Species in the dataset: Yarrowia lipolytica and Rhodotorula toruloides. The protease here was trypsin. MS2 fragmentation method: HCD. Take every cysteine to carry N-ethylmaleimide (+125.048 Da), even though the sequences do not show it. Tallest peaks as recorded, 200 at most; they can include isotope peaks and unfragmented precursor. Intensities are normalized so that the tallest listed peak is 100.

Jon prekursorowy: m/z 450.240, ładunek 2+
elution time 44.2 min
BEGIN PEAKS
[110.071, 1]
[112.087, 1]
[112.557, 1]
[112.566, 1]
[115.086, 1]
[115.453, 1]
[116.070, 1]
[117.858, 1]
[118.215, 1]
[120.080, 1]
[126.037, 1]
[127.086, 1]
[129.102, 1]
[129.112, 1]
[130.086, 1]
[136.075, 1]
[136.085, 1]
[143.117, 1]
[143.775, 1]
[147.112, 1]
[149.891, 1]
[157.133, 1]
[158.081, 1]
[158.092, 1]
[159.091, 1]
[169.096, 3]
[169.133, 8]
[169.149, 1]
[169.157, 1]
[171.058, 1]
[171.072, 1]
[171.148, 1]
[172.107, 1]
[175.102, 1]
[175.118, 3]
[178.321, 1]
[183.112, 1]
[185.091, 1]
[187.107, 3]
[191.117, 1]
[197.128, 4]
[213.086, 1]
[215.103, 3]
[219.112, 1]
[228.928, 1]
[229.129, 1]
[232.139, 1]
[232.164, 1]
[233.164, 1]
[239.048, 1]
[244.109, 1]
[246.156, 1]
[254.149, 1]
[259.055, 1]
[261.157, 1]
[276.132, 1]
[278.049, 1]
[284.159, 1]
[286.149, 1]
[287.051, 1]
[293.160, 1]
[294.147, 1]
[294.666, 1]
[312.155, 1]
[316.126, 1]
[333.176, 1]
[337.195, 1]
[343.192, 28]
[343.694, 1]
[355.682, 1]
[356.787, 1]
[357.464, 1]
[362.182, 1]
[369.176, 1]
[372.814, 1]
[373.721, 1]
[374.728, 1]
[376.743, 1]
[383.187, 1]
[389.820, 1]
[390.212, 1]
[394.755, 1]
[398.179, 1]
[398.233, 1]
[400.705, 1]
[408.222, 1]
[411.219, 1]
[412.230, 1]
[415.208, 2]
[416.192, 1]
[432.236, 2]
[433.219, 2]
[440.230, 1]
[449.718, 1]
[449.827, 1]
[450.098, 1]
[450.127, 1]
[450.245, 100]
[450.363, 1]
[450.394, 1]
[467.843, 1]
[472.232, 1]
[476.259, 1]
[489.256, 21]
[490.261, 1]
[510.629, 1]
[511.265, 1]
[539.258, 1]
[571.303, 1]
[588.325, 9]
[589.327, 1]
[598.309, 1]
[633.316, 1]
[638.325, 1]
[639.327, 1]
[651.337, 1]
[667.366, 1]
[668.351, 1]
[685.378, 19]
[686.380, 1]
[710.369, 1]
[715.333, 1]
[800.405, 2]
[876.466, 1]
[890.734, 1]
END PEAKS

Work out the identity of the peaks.
- imm R-17, 112.087
- imm R, 129.112
- y1-17, 158.092
- imm W, 159.091
- int. PV-28, 169.133
- y1, 175.118
- int. DP-28, 185.091
- a2, 187.107
- int. PV, 197.128
- int. DP, 213.086
- b2, 215.103
- y2-17, 229.129
- int. GW, 244.109
- y2, 246.156
- int. PVG, 254.149
- a3, 284.159
- b3-18, 294.147
- y5^2, 294.666
- b3, 312.155
- y6^2, 343.192
- y6^2 iso1, 343.694
- int. DPVG, 369.176
- y7^2, 400.705
- b4, 411.219
- y3-17, 415.208
- y3, 432.236
- int. PVGW, 440.230
- y4-17, 472.232
- y4, 489.256
- y4 iso1, 490.261
- int. PVGWA, 511.265
- y5-17, 571.303
- y5, 588.325
- y5 iso1, 589.327
- y6-17, 668.351
- y6, 685.378
- y6 iso1, 686.380
- y7, 800.405

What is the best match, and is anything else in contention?
* VDPVGWAR: almost certain